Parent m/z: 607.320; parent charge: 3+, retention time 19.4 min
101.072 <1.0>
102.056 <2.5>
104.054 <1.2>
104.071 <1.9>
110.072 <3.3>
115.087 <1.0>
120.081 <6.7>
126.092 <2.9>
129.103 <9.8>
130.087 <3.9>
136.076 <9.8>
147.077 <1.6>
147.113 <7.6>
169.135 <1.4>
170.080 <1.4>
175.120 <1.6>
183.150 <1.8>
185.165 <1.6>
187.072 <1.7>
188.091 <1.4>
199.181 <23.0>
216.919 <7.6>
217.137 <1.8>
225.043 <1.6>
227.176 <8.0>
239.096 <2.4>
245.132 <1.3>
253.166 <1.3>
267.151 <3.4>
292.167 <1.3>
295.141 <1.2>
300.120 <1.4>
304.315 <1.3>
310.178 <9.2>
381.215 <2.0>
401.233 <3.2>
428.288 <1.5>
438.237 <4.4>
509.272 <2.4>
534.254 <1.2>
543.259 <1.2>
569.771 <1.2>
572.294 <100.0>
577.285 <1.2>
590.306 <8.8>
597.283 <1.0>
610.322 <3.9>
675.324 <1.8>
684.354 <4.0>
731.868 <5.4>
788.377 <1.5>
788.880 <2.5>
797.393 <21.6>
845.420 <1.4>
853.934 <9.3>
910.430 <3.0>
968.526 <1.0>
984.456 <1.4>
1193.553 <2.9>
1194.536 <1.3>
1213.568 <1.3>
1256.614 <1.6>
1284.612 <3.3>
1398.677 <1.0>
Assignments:
147.11,y1 +K
310.18,y2 +Y
381.22,y3 +A
438.24,y4 +G
509.27,y5 +A
610.32,y6 +T
910.43,y9 +GNE
1193.55,y12 +PAD
597.28,y12^2
675.32,y13^2 +R
731.87,y14^2 +L
797.39,y15^2 +M
853.93,y16^2 +L
227.18,b2 +IL
129.10,y1-18
130.09,y1-17
292.17,y2-18
147.08,y2-17^2
788.88,y15-17^2
845.42,y16-17^2
199.18,a2
401.23,int MLR
102.06,imm(E)
104.05,imm(M)
136.08,imm(Y)
Likeliest peptide: ILMLRPADGNETAGAYK
Confidence: almost certain, 99%
Modifications: none; Chemical formula: C79H130N22O25S; Monoisotopic mass: 1818.9298 Da; Bond coverage: 12 of 16; Peptide ends: one end was not made by the enzyme; Stretches of unproven order: P6-D8, G9-E11

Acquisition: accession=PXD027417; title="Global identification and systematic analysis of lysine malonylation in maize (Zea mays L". Taxonomy: Zea mays. Qualitative survey of lysine malonylation in maize young leaves. Leaf protein pooled from three plants was digested, fractionated and enriched with an anti-malonyllysine antibody, then analysed by LC-MS/MS to map malonylation sites; there is no comparison between conditions. Sample details: strain: Qingnong-11; material: young leaves; time: four-leaf stage; setting: greenhouse, 25 °C; extract: anti-malonyllysine antibody enrichment of tryptic peptides. Proteolytic enzyme: trypsin. MS/MS on Q Exactive Plus, fragmentation by HCD.